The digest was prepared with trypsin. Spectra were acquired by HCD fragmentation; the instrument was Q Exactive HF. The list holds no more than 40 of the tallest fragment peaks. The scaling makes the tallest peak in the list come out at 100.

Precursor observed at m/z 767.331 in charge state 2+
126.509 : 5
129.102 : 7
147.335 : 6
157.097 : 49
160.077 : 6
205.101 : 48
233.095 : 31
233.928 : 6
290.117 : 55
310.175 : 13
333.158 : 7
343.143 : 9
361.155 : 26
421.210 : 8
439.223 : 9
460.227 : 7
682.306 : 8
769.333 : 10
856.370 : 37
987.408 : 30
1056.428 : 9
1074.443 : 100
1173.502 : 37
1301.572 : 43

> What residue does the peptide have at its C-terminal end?
Lysine (K).

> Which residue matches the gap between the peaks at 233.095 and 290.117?
Between the peaks lies a gap of 57.022, matching glycine (G), for which the residue mass is 57.021.

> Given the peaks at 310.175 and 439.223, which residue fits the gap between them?
A gap of 129.048 fits glutamate (E), residue mass 129.043.

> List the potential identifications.
1) TMGAVSMSSNEEYK - 99%

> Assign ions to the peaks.
310.175	y2
439.223	y3
682.306	y5
769.333	y6
856.370	y7
987.408	y8
1074.443	y9
1173.502	y10
1301.572	y12
233.095	b2
290.117	b3
361.155	b4
460.227	b5
129.102	y1-H2O
421.210	y3-H2O
1056.428	y9-H2O
343.143	b4-H2O
205.101	a2
333.158	a4

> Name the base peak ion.
That's y9 at m/z 1074.443, in other words the last 9 residues (SMSSNEEYK), charge 1+.